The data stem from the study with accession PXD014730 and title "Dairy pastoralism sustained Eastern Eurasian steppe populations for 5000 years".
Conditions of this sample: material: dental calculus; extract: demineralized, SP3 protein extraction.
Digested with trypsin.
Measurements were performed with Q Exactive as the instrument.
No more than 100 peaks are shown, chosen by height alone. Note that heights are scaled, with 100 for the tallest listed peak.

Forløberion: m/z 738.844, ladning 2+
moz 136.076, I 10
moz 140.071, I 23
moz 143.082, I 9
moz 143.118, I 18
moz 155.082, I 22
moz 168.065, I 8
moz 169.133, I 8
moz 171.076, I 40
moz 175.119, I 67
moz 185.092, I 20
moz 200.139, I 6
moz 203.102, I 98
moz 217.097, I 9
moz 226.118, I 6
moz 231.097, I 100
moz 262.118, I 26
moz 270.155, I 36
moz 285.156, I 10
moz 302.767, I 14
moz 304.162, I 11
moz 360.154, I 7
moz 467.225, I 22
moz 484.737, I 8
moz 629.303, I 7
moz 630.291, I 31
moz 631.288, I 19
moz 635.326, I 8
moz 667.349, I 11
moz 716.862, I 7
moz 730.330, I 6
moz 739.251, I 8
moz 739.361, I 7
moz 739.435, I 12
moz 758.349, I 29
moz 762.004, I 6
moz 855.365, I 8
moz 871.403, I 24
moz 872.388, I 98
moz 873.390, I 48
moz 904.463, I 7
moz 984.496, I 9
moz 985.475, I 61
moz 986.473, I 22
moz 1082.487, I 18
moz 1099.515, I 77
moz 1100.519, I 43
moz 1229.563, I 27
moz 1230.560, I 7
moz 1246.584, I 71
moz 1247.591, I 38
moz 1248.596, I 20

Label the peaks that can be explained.
Imm-Y 136.076, y_1 175.119, a_2 203.102, b_2 231.097, int FN 262.118, y_2 304.162, b_3-H2O 360.154, y_3 467.225, y_4 630.291, y_4 isotope 631.288, prec-NH3^2 730.330, y_5 758.349, y_6-NH3 855.365, y_6 872.388, y_6 isotope 873.390, y_7 985.475, y_7 isotope 986.473, y_8-NH3 1082.487, y_8 1099.515, y_8 isotope 1100.519, y_9-NH3 1229.563, y_9-NH3 isotope 1230.560, y_9 1246.584, y_9 isotope 1247.591, y_9 2nd isotope 1248.596

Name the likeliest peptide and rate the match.
TEFNLNQYYQ[Deamidated]R (confidence 0.99)

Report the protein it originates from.
Collagen alpha-1(XII) chain (COL12A1, Q99715), residues 190 to 200.

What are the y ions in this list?
y1, y2, y3, y4, y5, y6, y7, y8 and y9.

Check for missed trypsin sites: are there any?
There are none.